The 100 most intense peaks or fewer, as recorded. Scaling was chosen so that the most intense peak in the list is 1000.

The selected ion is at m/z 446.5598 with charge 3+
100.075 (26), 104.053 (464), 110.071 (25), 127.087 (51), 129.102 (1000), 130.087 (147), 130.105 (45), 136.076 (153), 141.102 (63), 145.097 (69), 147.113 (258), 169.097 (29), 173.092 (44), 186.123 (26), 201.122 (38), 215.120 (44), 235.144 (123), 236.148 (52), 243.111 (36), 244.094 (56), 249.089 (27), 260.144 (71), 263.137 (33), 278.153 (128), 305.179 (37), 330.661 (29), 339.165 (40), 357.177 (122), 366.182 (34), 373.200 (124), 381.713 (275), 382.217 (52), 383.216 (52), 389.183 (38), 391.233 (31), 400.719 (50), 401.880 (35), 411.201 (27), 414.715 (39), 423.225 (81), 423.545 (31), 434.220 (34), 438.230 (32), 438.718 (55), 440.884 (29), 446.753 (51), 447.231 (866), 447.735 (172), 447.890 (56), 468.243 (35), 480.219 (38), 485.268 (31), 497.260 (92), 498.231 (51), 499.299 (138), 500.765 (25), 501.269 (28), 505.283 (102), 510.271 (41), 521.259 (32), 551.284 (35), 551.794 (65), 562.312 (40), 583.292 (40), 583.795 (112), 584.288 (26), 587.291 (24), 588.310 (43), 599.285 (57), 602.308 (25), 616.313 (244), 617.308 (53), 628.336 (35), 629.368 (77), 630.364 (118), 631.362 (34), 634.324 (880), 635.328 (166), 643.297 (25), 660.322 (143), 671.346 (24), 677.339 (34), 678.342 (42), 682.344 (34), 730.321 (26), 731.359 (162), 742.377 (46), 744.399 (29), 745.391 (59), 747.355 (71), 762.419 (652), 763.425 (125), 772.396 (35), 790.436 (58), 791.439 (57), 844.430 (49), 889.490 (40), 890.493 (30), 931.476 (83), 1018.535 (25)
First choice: ATM[Oxidation]EVLDKETGK (almost certain)
Modified residues: oxidation on M3 | Molecular formula: C55H96N14O22S | Calculated mass: 1336.6544 Da | Precursor mass error: +2.3 ppm | Cleavages seen: 9 of 11 | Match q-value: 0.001 | Source protein: S-adenosylmethionine synthase (mat, P0CW63) | Location: 92-103 | Measured neutral mass: 1336.658 Da
Marked peaks: M immonium = 104.053; y1-H2O+ = 129.102; y1-NH3+ = 130.087; y1-H2O+ isotope = 130.105; a2+ = 145.097; y1+ = 147.113; b2+ = 173.092; y2-H2O+ = 186.123; y3+ = 305.179; y6-NH3++ = 330.661; y4+ = 434.220; precursor-NH3+++ = 440.884; y9-H2O++ = 500.765; y9-NH3++ = 501.269; y5+ = 562.312; y10++ = 583.292; b6-H2O+ = 643.297; y6-NH3+ = 660.322; y6+ = 677.339; y7+ = 790.436; y7+ isotope = 791.439; y8+ = 889.490; y8+ isotope = 890.493; y9+ = 1018.535

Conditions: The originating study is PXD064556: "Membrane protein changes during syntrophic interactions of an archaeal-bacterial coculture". Species listed for the study: Nitratidesulfovibrio vulgaris str. Hildenborough and Methanococcus maripaludis S2. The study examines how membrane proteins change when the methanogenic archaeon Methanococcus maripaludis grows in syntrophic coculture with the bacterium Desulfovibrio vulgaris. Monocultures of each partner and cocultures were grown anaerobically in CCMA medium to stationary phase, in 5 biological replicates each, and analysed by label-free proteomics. Experimental condition: treatment: monoculture; material: whole cells; medium: CCMA medium, anaerobic, 37 °C; time: stationary phase. Cleavage enzyme: trypsin. Instrument and fragmentation method: Orbitrap Exploris 480, HCD.